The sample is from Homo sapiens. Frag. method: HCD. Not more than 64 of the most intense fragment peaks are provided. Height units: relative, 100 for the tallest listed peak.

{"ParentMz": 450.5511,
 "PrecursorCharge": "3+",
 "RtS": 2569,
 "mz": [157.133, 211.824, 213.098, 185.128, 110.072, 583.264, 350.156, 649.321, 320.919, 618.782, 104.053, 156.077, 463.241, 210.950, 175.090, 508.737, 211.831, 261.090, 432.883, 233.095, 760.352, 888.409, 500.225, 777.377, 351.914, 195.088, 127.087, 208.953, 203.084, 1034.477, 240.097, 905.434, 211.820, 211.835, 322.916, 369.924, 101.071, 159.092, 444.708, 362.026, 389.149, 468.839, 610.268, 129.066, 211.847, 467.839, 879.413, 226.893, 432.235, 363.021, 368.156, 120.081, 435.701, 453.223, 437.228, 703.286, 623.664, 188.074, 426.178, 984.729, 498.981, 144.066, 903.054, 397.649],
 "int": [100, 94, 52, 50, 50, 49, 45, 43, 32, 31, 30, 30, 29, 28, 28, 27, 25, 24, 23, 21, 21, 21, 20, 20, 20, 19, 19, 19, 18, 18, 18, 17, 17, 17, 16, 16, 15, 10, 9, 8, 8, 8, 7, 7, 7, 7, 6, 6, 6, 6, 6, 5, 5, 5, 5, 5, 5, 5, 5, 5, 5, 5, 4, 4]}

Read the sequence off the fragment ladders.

For precursor m/z 450.5511 and charge 3+: neutral mass 1348.631 Da.

y-ion ladder, read starting at the C-terminus, from H2O plus a proton (19.018):
y1 156.077: +137.059 = H
y2 213.098: +57.021 = G
y3 350.156: +137.058 = H
y4 463.241: +113.085 = L/I
y5 649.321: +186.080 = W
y6 777.377: +128.056 = Q
y7 905.434: +128.057 = Q
y8 1034.477: +129.043 = E
How far from the last y ion to MH+? 315.16 = an open gap

These singly charged ions give only part of the sequence: [315.16 Da]EQQWLHGH. Read L as L or I.

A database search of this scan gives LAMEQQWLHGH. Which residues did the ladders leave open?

The gap of 315.16 is LAM, calculated 315.162.
Whole peptide: calculated 1348.635 Da, measured 1348.631.

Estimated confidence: high, 99%
Marked peaks: imm Q = 101.071; imm M = 104.053; imm H = 110.072; y1 = 156.077; a2 = 157.133; imm W = 159.092; internal-AM-CO = 175.090; b2 = 185.128; y2-H2O = 195.088; internal-AM = 203.084; y2 = 213.098; internal-ME-CO = 233.095; internal-ME = 261.090; y3 = 350.156; internal-MEQ = 389.149; internal-WLH = 437.228; y7-NH3^2+ = 444.708; y7^2+ = 453.223; y4 = 463.241; y8-H2O^2+ = 508.737; y9^2+ = 583.264; y10-NH3^2+ = 610.268; y10^2+ = 618.782; y5 = 649.321; y6-NH3 = 760.352; y6 = 777.377; y7-NH3 = 888.409; y7 = 905.434; y8 = 1034.477